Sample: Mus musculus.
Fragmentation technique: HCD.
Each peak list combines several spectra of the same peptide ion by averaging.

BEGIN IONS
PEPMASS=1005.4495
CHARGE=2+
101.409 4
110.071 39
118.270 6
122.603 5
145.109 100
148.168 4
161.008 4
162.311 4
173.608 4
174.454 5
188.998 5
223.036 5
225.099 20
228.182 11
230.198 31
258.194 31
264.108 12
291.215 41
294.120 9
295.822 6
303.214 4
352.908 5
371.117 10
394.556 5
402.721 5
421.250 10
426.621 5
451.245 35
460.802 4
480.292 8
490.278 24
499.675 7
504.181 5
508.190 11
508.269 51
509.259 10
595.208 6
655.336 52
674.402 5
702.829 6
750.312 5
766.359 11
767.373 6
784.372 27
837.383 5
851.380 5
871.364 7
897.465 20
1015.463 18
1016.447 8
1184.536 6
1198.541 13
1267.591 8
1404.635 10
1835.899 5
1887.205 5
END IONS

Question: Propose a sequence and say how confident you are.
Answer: (+144.10)-IYS(+79.97)HSGEDIEFGC(+57.02)K(+144.10)
ID confidence: good
Could also be: (+144.10)-IYSHS(+79.97)GEDIEFGC(+57.02)K(+144.10) - speculative
Localization is not certain.

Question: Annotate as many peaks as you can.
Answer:
110.07  imm H
145.11  cleaved tag
225.10  internal HS
230.20  a1+
258.19  b1+
291.22  y1+
421.25  b2+
451.25  y2+
490.28  b3-H3PO4+
508.27  y3+
655.34  y4+
702.83  b11-H3PO4++
766.36  y5-H2O+
767.37  y5-H2O+ iso1
784.37  y5+
897.47  y6+
1015.46  b8-H3PO4+
1198.54  y9+
1267.59  y10-H2O+
1404.64  b11-H3PO4+

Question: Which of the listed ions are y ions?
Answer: y1, y2, y3, y4, y5, y6 and y9.

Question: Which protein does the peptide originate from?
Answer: Complement factor H (Cfh, P06909), residues 1194 to 1207.

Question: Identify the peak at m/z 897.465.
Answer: m/z 897.465: y6+, the last 6 residues (IEFGCK), charge 1+.